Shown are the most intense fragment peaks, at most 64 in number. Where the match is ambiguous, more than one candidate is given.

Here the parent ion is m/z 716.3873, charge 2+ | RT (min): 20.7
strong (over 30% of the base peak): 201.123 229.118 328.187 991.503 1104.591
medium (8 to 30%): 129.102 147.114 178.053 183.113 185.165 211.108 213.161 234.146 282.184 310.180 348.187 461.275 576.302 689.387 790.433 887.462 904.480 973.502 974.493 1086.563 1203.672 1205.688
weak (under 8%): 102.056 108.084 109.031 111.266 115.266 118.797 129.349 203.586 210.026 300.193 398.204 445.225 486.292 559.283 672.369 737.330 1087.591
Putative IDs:
  EVVLSNTLDLNSK (confidence 99%)
Monoisotopic mass: 1430.7617 Da
Precursor error: -1.1 ppm
Share of listed intensity explained: 86%
Observed mass: 1430.760 Da
Ions assigned: 229.12 -> b2, 201.12 -> a2, 991.50 -> y9, 328.19 -> b3, 1104.59 -> y10, 576.30 -> y5, 348.19 -> y3, 211.11 -> b2-H2O, 461.28 -> y4, 310.18 -> b3-H2O, 185.17 -> int VL-CO, 1203.67 -> y11, 904.48 -> y8, 689.39 -> y6, 790.43 -> y7, 213.16 -> int VL, 234.15 -> y2, 974.49 -> y9-NH3, 147.11 -> y1, 887.46 -> y8-NH3, 1086.56 -> y10-H2O, 129.10 -> y1-H2O, 973.50 -> y9-H2O, 672.37 -> y6-NH3, 300.19 -> a3, 559.28 -> y5-NH3, 102.06 -> a1

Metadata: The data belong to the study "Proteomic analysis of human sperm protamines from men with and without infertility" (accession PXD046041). The sample derives from Homo sapiens. Experimental condition: material: sperm; extract: acid-extracted protamines, gel bands of protamine 1 and 2. Digestion: trypsin. MS instrument: Orbitrap Fusion Lumos.